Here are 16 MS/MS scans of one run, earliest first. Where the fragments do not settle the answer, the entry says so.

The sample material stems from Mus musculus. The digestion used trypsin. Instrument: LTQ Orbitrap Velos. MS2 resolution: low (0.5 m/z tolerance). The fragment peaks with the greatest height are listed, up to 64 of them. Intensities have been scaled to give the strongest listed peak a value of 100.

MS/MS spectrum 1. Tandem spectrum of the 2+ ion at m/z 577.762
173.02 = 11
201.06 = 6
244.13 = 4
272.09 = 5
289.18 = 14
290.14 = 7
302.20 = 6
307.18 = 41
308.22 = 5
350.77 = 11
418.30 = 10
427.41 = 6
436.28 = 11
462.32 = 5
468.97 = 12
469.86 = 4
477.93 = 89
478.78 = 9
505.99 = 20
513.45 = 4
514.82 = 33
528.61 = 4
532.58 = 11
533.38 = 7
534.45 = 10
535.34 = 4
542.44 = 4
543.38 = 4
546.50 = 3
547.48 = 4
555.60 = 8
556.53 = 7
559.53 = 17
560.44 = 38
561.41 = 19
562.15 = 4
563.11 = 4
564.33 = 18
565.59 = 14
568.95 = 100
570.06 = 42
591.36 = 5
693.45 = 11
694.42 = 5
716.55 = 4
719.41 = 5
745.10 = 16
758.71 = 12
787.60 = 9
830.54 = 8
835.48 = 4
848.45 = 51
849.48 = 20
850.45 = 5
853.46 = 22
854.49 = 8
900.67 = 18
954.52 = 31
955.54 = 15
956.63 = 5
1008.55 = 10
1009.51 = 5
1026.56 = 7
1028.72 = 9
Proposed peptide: SLTC(+57.02)EKEC(+57.02)K
Chance of being right: 0.99
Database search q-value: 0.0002
Assigned peaks: 201.06 (b2) | 289.18 (y2-H2O) | 302.20 (b3) | 307.18 (y2) | 418.30 (y3-H2O or y6-H2O²⁺) | 427.41 (y6²⁺) | 436.28 (y3) | 462.32 (b4) | 477.93 (y7²⁺) | 534.45 (y8²⁺) | 564.33 (y4) | 568.95 (parent-H2O²⁺) | 591.36 (b5) | 693.45 (y5) | 694.42 (y5 13C) | 719.41 (b6) | 830.54 (b7-H2O) | 835.48 (y6-H2O) | 848.45 (b7) | 849.48 (b7 13C) | 853.46 (y6) | 854.49 (y6 13C) | 954.52 (y7) | 955.54 (y7 13C) | 1008.55 (b8) | 1009.51 (b8 13C)

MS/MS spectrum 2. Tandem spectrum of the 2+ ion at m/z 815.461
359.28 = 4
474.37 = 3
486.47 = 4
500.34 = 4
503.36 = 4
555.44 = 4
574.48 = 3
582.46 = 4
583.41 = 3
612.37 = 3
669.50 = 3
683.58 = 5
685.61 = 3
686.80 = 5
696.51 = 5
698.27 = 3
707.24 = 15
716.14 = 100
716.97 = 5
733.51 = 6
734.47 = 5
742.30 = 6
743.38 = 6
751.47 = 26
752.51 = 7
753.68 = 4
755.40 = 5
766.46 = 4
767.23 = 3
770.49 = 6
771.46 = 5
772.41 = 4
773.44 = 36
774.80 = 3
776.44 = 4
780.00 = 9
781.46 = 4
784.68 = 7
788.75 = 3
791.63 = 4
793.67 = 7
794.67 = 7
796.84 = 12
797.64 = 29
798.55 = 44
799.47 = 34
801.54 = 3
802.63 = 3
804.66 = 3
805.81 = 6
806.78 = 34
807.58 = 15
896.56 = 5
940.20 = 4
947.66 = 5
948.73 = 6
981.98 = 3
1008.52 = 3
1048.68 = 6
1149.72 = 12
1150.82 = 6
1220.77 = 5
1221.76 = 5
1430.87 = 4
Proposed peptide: AKPLATTQPAKTSTSK
Chance of being right: 0.90
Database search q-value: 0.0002; Organism: Mus musculus
Assigned peaks: 474.37 (y9²⁺) | 582.46 (b6) | 683.58 (b7) | 707.24 (y14-H2O²⁺) | 716.14 (y14²⁺) | 780.00 (y15²⁺) | 793.67 (b8-H2O) | 801.54 (y8-H2O) | 806.78 (parent-H2O²⁺) | 947.66 (y9) | 1048.68 (y10) | 1149.72 (y11) | 1150.82 (y11 13C) | 1220.77 (y12) | 1430.87 (y14)

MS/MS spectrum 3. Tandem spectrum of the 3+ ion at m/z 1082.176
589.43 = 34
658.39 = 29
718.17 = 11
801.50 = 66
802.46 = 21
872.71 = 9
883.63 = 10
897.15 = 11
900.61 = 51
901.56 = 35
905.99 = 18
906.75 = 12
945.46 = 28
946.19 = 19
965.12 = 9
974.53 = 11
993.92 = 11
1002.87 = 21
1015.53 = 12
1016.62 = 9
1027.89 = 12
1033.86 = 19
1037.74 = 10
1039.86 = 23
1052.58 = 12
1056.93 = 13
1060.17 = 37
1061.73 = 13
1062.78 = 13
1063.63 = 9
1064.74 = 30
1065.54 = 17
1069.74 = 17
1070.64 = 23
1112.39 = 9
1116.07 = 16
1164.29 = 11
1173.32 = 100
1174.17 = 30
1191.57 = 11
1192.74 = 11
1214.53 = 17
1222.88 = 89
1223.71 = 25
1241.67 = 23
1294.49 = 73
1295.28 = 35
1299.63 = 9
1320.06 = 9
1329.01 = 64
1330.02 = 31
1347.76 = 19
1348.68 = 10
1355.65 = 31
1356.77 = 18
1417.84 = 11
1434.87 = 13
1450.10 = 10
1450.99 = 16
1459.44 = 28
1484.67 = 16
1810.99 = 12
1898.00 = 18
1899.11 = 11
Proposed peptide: KAEGGSQPGAGGGHGVSPTQEGGPEDVPDGGQISK
Chance of being right: 0.90
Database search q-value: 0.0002
Assigned peaks: 589.43 (y6) | 658.39 (b7) | 718.17 (b17²⁺) | 801.50 (y8) | 802.46 (y8 13C) | 883.63 (b10 or y9-NH3) | 897.15 (y18-H2O²⁺) | 900.61 (y9) | 901.56 (y9 13C) | 905.99 (y18²⁺ or y29³⁺) | 945.46 (b21²⁺) | 965.12 (b22-H2O²⁺) | 1002.87 (b23²⁺) | 1015.53 (y10) | 1016.62 (y10 13C) | 1039.86 (y34³⁺) | 1164.29 (b26-H2O²⁺) | 1173.32 (b26²⁺) | 1191.57 (b14) | 1222.88 (b27²⁺) | 1241.67 (y12) | 1294.49 (y28²⁺) | 1329.01 (b29²⁺) | 1347.76 (b16) | 1348.68 (b16 13C) | 1355.65 (y14) | 1356.77 (y14 13C) | 1434.87 (b17) | 1484.67 (y15) | 1810.99 (y18) | 1898.00 (y19) | 1899.11 (y19 13C)

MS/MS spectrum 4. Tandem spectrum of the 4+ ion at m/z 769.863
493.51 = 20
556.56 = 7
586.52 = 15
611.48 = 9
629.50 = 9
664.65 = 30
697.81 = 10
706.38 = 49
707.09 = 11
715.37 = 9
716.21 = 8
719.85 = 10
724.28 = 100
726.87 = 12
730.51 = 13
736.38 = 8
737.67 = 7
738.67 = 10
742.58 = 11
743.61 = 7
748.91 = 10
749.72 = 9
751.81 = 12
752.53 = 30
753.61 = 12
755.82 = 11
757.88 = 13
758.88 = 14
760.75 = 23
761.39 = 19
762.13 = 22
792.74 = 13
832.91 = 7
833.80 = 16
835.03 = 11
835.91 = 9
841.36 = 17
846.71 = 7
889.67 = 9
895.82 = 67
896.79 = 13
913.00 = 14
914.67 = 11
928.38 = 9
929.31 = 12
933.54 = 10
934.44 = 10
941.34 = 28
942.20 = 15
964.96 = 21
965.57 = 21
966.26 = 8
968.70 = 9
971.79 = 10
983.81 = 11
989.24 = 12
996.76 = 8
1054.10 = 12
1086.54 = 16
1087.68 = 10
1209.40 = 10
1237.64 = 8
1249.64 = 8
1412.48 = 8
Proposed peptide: AIAHYEQSADYYKGEESNSSANKC(+57.02)LLK
Chance of being right: 0.99
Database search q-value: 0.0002
Assigned peaks: 611.48 (y11²⁺) | 664.65 (y17³⁺) | 707.09 (b12²⁺) | 832.91 (y15²⁺) | 841.36 (y22³⁺) | 846.71 (y7) | 895.82 (y23³⁺) | 914.67 (y16²⁺) | 928.38 (b16²⁺) | 933.54 (y8) | 941.34 (y24³⁺) | 964.96 (y25³⁺) | 1086.54 (b10) | 1087.68 (b10 13C) | 1249.64 (b11) | 1412.48 (b12)

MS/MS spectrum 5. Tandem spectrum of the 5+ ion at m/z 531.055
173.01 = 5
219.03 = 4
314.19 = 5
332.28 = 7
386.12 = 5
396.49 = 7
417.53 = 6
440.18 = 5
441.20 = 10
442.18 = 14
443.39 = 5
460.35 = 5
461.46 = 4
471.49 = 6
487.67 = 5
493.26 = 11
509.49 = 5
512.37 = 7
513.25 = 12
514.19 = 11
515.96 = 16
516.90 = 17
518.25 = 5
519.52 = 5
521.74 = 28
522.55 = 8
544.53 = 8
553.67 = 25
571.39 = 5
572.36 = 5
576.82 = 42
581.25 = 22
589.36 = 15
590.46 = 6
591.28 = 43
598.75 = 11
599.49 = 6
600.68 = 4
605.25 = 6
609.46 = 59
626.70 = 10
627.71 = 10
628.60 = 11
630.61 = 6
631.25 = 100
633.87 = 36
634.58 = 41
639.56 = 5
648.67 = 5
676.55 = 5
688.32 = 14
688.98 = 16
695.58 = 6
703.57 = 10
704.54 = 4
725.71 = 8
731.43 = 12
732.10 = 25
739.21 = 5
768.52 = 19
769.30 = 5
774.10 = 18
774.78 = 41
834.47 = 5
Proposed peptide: MSIQEYELIHQDKEDESC(+57.02)LRK
Chance of being right: 0.99
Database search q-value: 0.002; Organism: Mus musculus
Assigned peaks: 219.03 (b2) | 314.19 (b3-H2O) | 442.18 (b4-H2O) | 460.35 (b4) | 515.96 (y12³⁺) | 553.67 (y13³⁺) | 589.36 (b5) | 590.46 (b5 13C) | 591.28 (y14³⁺) | 731.43 (y17³⁺)

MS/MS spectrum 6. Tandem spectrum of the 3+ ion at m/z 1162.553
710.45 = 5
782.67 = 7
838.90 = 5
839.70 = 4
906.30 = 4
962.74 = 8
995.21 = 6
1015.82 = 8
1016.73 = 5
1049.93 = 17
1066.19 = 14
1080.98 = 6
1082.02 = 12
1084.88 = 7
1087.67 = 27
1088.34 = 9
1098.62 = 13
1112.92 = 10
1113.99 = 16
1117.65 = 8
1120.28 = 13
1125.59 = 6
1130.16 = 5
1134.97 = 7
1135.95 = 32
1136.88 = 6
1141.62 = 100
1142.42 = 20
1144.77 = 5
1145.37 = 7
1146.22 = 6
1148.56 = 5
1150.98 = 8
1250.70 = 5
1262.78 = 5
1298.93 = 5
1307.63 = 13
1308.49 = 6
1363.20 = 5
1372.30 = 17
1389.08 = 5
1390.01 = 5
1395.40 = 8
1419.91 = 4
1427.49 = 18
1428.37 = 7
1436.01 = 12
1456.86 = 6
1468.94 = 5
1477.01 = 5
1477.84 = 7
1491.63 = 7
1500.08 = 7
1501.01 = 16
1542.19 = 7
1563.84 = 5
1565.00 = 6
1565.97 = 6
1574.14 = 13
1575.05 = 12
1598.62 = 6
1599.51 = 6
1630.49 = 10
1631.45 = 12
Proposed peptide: IIIFEQENFQGHSHELSGPC(+57.02)PNLKETGM(+15.99)EK
Chance of being right: 0.90
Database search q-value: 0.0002; Organism: Mus musculus
Assigned peaks: 838.90 (y15²⁺) | 1015.82 (y18²⁺) | 1112.92 (y20²⁺) | 1113.99 (b29³⁺) | 1117.65 (b9-NH3) | 1262.78 (b10) | 1436.01 (y25²⁺) | 1456.86 (b12) | 1500.08 (y26²⁺) | 1563.84 (y14) | 1574.14 (y27²⁺) | 1630.49 (y28²⁺)

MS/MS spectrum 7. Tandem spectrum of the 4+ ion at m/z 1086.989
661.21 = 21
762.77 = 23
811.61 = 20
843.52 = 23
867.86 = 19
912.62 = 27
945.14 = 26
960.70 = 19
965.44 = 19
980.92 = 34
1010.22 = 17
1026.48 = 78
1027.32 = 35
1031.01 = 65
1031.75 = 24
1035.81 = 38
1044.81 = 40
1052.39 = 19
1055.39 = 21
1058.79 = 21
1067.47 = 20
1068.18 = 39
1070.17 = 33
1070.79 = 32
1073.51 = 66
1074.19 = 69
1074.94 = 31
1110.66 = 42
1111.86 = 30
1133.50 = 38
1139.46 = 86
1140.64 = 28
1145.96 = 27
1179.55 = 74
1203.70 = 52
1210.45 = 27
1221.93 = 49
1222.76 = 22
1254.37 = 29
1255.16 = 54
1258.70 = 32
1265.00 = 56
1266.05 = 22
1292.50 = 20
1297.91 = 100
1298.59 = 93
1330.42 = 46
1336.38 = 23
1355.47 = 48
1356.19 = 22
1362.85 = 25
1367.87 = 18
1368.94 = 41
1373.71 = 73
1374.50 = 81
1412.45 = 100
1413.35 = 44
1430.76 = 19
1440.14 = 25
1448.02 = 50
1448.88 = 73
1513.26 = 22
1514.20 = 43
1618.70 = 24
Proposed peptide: LILDVEKTPTPLMANDSTETSEAGEEEEDHEGDSENKER
Chance of being right: 0.90
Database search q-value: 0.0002
Assigned peaks: 661.21 (b12²⁺) | 811.61 (b7) | 912.62 (b8) | 945.14 (y16²⁺) | 965.44 (y26³⁺) | 1110.66 (b10) | 1203.70 (y21²⁺) | 1254.37 (y22²⁺) | 1297.91 (y23²⁺ or y35³⁺) | 1355.47 (y24²⁺) | 1373.71 (y37³⁺) | 1412.45 (y25²⁺) | 1448.02 (y26²⁺) | 1513.26 (y27²⁺)

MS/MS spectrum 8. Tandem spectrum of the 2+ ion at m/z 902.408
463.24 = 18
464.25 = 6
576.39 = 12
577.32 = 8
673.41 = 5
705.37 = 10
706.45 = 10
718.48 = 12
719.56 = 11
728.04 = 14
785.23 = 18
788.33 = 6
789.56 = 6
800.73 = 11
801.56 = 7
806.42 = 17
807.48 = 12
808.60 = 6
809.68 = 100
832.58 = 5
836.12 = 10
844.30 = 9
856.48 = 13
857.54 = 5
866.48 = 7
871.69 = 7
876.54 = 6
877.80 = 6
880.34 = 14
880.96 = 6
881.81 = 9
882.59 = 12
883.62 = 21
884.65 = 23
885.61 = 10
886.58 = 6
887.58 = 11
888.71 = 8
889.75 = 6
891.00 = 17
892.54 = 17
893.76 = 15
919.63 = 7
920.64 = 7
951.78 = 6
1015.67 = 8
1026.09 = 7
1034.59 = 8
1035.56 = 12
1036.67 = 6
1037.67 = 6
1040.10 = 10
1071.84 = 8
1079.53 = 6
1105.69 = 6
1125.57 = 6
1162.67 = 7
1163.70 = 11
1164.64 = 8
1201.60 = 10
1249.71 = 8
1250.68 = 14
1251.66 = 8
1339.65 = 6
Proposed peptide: GEYPRWDTWTSSYR
Chance of being right: 0.90
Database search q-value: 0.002; Organism: Mus musculus
Assigned peaks: 728.04 (y11²⁺) | 789.56 (b6) | 809.68 (y12²⁺) | 1015.67 (y8) | 1201.60 (y9) | 1339.65 (y10-H2O)

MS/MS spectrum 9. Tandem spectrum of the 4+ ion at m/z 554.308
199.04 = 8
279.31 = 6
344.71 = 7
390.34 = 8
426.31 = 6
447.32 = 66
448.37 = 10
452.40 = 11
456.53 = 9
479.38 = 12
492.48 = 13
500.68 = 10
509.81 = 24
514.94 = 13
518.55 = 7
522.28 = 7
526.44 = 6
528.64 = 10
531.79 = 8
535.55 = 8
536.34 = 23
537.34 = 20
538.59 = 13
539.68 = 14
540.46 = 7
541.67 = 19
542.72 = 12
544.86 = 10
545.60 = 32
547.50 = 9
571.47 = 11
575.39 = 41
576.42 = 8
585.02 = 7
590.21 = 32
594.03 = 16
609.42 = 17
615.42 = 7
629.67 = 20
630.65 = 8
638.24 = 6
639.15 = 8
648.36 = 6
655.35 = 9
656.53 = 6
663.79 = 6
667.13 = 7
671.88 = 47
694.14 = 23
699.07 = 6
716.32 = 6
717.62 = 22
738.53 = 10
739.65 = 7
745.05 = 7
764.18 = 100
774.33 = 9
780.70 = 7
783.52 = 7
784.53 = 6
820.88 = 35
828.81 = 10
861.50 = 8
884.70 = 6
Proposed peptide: LLKGESSLEALKQELQGSQR
Chance of being right: 0.99
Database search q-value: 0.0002; Organism: Mus musculus
Assigned peaks: 390.34 (y3) | 447.32 (y4) | 448.37 (y4 13C) | 479.38 (b9²⁺) | 514.94 (b10²⁺) | 571.47 (b11²⁺) | 575.39 (y5) | 576.42 (y5 13C) | 590.21 (b16³⁺) | 594.03 (y10²⁺) | 609.42 (b17³⁺) | 629.67 (y11²⁺) | 694.14 (y12²⁺) | 764.18 (b14²⁺) | 820.88 (b15²⁺) | 884.70 (b16²⁺)

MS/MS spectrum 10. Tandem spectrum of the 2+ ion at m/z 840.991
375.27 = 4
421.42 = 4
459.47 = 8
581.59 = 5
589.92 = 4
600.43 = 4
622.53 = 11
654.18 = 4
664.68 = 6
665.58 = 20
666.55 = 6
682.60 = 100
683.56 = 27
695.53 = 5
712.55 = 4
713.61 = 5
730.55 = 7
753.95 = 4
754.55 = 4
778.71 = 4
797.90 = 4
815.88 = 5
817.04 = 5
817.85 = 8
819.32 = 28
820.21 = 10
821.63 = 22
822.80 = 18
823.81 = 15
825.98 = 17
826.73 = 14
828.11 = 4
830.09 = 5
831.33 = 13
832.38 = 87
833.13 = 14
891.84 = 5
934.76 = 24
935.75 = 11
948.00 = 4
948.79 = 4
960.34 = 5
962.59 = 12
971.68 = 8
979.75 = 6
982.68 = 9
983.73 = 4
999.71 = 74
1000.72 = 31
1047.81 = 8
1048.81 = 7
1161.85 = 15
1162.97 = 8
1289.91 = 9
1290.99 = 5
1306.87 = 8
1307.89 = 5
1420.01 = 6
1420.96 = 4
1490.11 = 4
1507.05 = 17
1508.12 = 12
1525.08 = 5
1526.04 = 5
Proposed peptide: SSTVQNLLRPPIISR
Chance of being right: 0.99
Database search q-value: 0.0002; Organism: Mus musculus
Assigned peaks: 589.92 (y10²⁺) | 600.43 (b6-NH3) | 664.68 (y6-H2O) | 665.58 (y6-NH3) | 666.55 (y6-NH3 13C) | 682.60 (y6) | 683.56 (y6 13C) | 712.55 (b7-H2O) | 713.61 (b7-NH3) | 730.55 (b7) | 821.63 (y7-NH3) | 832.38 (parent-H2O²⁺) | 934.76 (y8-NH3) | 935.75 (y8-NH3 13C) | 971.68 (a9) | 982.68 (b9-NH3) | 983.73 (b9-NH3 13C) | 999.71 (b9) | 1000.72 (b9 13C) | 1047.81 (y9-NH3) | 1048.81 (y9-NH3 13C) | 1161.85 (y10-NH3) | 1162.97 (y10-NH3 13C) | 1289.91 (b12-NH3 or y11-NH3) | 1420.01 (b13) | 1420.96 (b13 13C) | 1507.05 (y13 or b14)

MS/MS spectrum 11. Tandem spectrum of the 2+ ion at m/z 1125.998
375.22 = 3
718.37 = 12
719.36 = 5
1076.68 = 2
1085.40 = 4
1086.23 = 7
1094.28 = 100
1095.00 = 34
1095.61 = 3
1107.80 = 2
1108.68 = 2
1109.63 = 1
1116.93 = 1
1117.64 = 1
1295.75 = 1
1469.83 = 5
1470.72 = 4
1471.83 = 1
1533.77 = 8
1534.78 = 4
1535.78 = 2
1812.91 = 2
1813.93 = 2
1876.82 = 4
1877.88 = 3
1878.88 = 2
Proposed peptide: RGEYPDYQQWM(+15.99)GFSDSIR
Chance of being right: 0.60
Other candidates: something else 0.40
Assigned peaks: 375.22 (y3) | 718.37 (b6) | 719.36 (b6 13C) | 1533.77 (y12) | 1534.78 (y12 13C) | 1876.82 (b15) | 1877.88 (b15 13C)

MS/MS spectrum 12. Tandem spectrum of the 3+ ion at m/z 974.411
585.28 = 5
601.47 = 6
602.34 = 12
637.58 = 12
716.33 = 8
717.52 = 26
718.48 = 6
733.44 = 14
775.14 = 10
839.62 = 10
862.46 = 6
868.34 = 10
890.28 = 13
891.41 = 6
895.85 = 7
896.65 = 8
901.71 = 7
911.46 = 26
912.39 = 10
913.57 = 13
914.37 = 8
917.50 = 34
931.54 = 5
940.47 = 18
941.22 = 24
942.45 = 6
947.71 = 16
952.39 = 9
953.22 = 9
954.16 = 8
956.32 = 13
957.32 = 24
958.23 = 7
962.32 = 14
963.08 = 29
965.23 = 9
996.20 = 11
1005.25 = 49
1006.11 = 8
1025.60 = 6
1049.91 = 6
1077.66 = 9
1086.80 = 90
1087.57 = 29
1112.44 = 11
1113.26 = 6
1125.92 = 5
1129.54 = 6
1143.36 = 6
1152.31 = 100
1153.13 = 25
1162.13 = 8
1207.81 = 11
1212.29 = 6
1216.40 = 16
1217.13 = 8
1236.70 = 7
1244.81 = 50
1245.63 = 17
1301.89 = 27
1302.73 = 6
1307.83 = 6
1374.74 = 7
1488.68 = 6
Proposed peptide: GDFNGQMYETTEDC(+57.02)PSIM(+15.99)EQFHLR
Chance of being right: 0.98
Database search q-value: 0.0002; Organism: Mus musculus
Assigned peaks: 637.58 (y10²⁺) | 717.52 (y11²⁺) | 775.14 (y12²⁺) | 839.62 (y13²⁺) | 868.34 (y21³⁺) | 890.28 (y14²⁺) | 931.54 (y15-H2O²⁺) | 940.47 (y15²⁺) | 1005.25 (y16²⁺) | 1077.66 (y17-H2O²⁺) | 1086.80 (y17²⁺) | 1143.36 (b10) | 1152.31 (y18²⁺) | 1216.40 (y19²⁺ or a11) | 1244.81 (y20²⁺) | 1301.89 (y21²⁺) | 1488.68 (b13)

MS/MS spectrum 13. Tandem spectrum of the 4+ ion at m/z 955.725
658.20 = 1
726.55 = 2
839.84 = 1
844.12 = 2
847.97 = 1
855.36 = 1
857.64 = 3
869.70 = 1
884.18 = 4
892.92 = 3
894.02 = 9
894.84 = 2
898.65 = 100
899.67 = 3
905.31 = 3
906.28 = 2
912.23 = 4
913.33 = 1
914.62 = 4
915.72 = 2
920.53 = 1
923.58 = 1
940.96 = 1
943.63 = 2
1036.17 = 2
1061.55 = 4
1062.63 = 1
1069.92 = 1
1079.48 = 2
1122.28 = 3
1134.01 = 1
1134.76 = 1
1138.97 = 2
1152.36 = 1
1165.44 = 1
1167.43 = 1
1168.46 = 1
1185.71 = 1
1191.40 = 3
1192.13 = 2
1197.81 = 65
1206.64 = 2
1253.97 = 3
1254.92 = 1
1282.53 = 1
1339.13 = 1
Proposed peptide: MVPEEEQELRAQLEQLTTKDHGPVFGPC(+57.02)SQLPR
Chance of being right: 0.90
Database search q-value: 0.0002; Organism: Mus musculus
Assigned peaks: 857.64 (y7) | 898.65 (y16²⁺) | 914.62 (y8) | 915.72 (y8 13C) | 1061.55 (y9) | 1062.63 (y9 13C) | 1122.28 (y29³⁺) | 1253.97 (b21²⁺)

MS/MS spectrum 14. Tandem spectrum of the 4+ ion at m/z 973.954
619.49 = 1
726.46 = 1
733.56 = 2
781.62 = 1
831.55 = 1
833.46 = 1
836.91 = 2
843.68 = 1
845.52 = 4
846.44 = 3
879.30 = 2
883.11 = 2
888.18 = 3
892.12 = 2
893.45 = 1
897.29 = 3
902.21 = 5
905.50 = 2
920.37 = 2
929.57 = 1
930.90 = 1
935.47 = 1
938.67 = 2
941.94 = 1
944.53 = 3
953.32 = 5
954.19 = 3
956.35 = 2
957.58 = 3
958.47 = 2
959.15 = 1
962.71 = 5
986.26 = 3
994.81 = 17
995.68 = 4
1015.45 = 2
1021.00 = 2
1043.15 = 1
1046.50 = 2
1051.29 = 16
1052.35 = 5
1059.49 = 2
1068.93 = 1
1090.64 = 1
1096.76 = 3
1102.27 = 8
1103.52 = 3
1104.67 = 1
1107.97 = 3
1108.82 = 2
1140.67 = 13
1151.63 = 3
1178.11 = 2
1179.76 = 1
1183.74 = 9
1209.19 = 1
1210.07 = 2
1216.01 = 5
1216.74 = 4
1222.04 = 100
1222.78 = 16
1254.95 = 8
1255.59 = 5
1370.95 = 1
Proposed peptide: MVDEDQDEEEEKDSILGQLQNLQNMDLDTIKEK
Chance of being right: 0.90
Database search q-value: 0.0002; Organism: Mus musculus
Assigned peaks: 845.52 (y14²⁺) | 902.21 (y15²⁺) | 953.32 (b16²⁺) | 994.81 (y17²⁺) | 1051.29 (y18²⁺) | 1102.27 (y28³⁺ or b19²⁺) | 1140.67 (y29³⁺) | 1222.04 (y31³⁺)

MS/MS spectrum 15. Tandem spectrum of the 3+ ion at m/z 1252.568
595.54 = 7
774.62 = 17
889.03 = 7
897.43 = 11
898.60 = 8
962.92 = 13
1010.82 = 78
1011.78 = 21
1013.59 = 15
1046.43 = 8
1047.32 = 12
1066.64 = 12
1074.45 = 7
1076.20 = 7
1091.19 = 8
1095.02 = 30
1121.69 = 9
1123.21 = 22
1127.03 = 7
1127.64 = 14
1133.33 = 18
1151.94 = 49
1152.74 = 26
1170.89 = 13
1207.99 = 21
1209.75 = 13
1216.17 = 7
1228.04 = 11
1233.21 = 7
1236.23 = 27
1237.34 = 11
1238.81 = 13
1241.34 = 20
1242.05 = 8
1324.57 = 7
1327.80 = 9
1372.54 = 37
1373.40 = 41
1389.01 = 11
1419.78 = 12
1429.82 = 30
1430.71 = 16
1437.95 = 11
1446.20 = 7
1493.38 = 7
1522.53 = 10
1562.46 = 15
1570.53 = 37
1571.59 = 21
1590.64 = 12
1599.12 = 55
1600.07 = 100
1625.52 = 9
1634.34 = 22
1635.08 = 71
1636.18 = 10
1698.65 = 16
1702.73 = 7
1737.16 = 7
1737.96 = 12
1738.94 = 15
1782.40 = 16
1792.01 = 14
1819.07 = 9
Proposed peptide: C(+57.02)SLQAGPGQNPESQGGPAPEMDNLMDMLVNTQGRR
Chance of being right: 0.90
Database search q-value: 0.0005; Organism: Mus musculus
Assigned peaks: 595.54 (y10²⁺) | 774.62 (y13²⁺) | 897.43 (y15²⁺) | 1010.82 (y17²⁺) | 1013.59 (b10) | 1046.43 (y18²⁺) | 1047.32 (y29³⁺ or b21²⁺) | 1074.45 (y9) | 1123.21 (y20²⁺) | 1151.94 (y21²⁺) | 1209.75 (b24-H2O²⁺) | 1372.54 (y25²⁺) | 1493.38 (y27²⁺) | 1570.53 (y29²⁺ or b30²⁺) | 1599.12 (y30²⁺) | 1634.34 (y31²⁺) | 1698.65 (y32²⁺) | 1782.40 (b34-H2O²⁺)

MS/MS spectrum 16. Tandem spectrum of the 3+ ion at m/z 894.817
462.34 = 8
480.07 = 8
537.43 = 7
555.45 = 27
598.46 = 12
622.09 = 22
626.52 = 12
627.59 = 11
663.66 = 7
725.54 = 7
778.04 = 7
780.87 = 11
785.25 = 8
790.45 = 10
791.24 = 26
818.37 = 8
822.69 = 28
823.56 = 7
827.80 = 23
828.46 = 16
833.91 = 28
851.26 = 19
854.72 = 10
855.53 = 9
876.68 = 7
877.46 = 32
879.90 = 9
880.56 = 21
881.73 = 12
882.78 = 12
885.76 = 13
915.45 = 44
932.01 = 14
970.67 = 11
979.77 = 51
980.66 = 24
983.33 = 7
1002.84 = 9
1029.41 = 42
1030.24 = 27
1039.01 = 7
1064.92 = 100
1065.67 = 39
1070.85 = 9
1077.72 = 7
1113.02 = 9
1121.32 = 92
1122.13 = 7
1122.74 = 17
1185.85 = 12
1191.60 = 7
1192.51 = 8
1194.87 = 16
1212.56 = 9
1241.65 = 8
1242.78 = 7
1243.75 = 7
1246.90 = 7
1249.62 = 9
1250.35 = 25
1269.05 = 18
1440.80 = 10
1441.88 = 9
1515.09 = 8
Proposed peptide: AIEKLAVEALSSLDGDLSGRYYALK
Chance of being right: 0.99
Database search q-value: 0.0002; Organism: Mus musculus
Assigned peaks: 537.43 (b5-H2O) | 555.45 (b5) | 622.09 (y11²⁺) | 626.52 (b6) | 663.66 (b13²⁺) | 725.54 (b7) | 854.72 (b17-H2O²⁺ or b8) | 879.90 (y16²⁺) | 915.45 (y17²⁺) | 970.67 (y18-H2O²⁺) | 979.77 (y18²⁺) | 1029.41 (y19²⁺) | 1064.92 (y20²⁺) | 1121.32 (y21²⁺) | 1212.56 (b12 or b23²⁺) | 1249.62 (y23²⁺) | 1269.05 (b24²⁺) | 1440.80 (b14) | 1441.88 (b14 13C)